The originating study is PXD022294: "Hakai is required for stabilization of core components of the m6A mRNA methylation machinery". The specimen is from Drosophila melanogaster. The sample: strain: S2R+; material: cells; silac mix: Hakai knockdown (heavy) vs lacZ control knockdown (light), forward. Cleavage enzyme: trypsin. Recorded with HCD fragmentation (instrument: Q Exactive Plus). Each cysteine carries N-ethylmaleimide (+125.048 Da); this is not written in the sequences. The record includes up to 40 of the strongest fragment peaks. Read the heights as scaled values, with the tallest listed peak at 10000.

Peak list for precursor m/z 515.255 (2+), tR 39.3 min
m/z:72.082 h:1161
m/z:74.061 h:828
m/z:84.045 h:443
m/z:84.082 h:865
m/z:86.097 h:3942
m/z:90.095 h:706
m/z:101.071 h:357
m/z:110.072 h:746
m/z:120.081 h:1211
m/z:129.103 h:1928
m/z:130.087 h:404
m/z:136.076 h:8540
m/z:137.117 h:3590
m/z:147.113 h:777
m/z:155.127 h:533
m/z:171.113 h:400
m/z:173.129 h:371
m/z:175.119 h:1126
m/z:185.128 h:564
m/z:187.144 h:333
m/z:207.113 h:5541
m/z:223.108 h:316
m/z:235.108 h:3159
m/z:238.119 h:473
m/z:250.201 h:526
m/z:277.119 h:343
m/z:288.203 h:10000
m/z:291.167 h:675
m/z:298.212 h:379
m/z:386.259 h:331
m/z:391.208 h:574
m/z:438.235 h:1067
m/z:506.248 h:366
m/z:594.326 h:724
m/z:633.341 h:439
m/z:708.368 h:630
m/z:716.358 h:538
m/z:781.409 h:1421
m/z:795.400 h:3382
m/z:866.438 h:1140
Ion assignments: [(72.082, "imm V"), (84.082, "imm K-NH3"), (120.081, "imm F"), (129.103, "y_1-H2O"), (130.087, "y_1-NH3"), (136.076, "imm Y"), (147.113, "y_1"), (207.113, "a_2"), (235.108, "b_2"), (291.167, "y_3"), (438.235, "y_4"), (506.248, "parent-H2O 2+"), (594.326, "y_6"), (708.368, "y_7"), (795.400, "y_8"), (866.438, "y_9")]
Top hit: YASNGVFGSK
Assignment confidence: very strong, 99%
Modified residues: none
Calculated mass: 1028.4927 Da
Bond coverage: 7 of 9
Source protein: Nuclear protein localization protein 4 homolog (Npl4, Q9VBP9)
Taxon: Drosophila melanogaster
Neutral mass: 1028.495 Da
Stretches of unproven order: G5-V6, G8-S9